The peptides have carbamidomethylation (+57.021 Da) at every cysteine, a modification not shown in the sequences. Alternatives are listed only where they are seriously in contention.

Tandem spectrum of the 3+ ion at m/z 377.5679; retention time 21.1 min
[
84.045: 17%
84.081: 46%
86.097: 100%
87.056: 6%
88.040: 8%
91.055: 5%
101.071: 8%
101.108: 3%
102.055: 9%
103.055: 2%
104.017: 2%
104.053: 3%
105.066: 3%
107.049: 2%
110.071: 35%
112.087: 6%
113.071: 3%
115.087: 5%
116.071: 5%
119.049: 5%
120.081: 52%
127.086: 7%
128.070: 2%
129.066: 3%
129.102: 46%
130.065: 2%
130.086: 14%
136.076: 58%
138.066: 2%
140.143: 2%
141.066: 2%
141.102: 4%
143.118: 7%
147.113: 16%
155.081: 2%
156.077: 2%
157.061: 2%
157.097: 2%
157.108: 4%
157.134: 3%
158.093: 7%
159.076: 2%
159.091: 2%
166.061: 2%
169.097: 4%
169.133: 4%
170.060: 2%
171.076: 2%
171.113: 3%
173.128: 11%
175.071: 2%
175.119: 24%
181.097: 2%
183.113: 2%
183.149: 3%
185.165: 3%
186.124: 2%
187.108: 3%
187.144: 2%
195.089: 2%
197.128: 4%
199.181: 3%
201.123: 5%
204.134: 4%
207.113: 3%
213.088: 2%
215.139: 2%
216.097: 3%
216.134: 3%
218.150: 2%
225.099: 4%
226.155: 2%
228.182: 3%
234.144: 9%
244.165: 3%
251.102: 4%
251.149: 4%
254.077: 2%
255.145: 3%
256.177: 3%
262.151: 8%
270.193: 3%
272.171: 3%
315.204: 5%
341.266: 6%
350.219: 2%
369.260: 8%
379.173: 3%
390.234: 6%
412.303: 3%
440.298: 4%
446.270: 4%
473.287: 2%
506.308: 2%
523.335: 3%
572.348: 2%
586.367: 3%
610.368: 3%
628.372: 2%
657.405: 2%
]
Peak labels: y1 (147.113), y2 (234.144), y4 (390.234), b2 (270.193), b3 (369.260), b4 (440.298), b6 (628.372), y1-18 (129.102), y1-17 (130.086), y2-18 (216.134), y3-18 (315.204), y4-17^2 (187.108), b2-17^2 (127.086), b5-18 (523.335), b6-18 (610.368), a3 (341.266), a4 (412.303), imm(K-17) (84.081), imm(L/I) (86.097), imm(K) (101.108), imm(R-17) (112.087)
Match: RIVATSLGVSK
Probability correct: 99%
Modified residues: none | Formula: C49H91N15O15 | Calculated mass: 1129.6819 Da | Share of listed intensity explained: 40% | Backbone bonds with an ion: 7 of 10 | Order not fixed by the main ion series: R1-I2, T5-S6, G8-V9

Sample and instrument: The peptides come from proteins digested with trypsin. Frag. method: HCD.